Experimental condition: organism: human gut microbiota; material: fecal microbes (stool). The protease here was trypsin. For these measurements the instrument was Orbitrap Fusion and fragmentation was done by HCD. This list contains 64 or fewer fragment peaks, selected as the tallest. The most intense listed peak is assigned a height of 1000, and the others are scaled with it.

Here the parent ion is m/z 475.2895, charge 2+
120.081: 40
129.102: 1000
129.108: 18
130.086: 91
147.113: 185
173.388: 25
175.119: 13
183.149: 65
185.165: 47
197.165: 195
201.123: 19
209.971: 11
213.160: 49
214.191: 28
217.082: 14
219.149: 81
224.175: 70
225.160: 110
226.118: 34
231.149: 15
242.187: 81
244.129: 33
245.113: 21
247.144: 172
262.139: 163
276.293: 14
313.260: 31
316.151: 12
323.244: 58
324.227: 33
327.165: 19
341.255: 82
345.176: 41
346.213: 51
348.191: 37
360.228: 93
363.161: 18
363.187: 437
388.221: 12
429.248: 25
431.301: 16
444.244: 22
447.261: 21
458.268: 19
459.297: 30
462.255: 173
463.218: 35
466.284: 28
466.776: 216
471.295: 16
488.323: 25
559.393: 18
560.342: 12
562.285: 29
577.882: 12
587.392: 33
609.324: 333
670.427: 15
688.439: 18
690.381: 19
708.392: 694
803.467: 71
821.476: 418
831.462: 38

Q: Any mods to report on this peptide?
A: Nope.

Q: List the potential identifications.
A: KLVFVTDK
P(correct): 0.99
Not ruled out: none close

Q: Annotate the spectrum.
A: y(1)-H2O 129.102; y(6) 708.392; y(3) 363.187; y(7) 821.476; y(5) 609.324; precursor-NH3++ 466.776; y(1) 147.113; y(4) 462.255; internal VF 247.144; y(2) 262.139; b(2)-NH3 225.160; internal LVF 360.228; y(1)-NH3 130.086; b(3) 341.255; internal VF-CO 219.149; b(2) 242.187; b(7) 803.467; b(2)-H2O 224.175; b(3)-H2O 323.244; internal VFV 346.213; internal LV 213.160; internal LV-CO 185.165; y(3)-H2O 345.176; imm. F 120.081; internal FVT 348.191; internal FVTD 463.218; y(2)-H2O 244.129; b(5) 587.392; b(3)-NH3 324.227; a(3) 313.260; internal LVFV 459.297; a(2) 214.191; precursor-H2O++ 466.284; b(4) 488.323; y(4)-H2O 444.244; y(2)-NH3 245.113; internal VFVT 447.261; internal VT 201.123; y(6)-H2O 690.381; a(5) 559.393; b(6) 688.439; b(4)-NH3 471.295; b(6)-H2O 670.427; internal TD 217.082; internal VTD 316.151

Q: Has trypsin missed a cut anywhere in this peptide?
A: Count: 1. Location: after K1.

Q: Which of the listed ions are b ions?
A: b2, b3, b4, b5, b6 and b7.

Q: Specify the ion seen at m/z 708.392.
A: The ion at m/z 708.392 is y(6), corresponding to the last 6 residues (VFVTDK), charge 1+.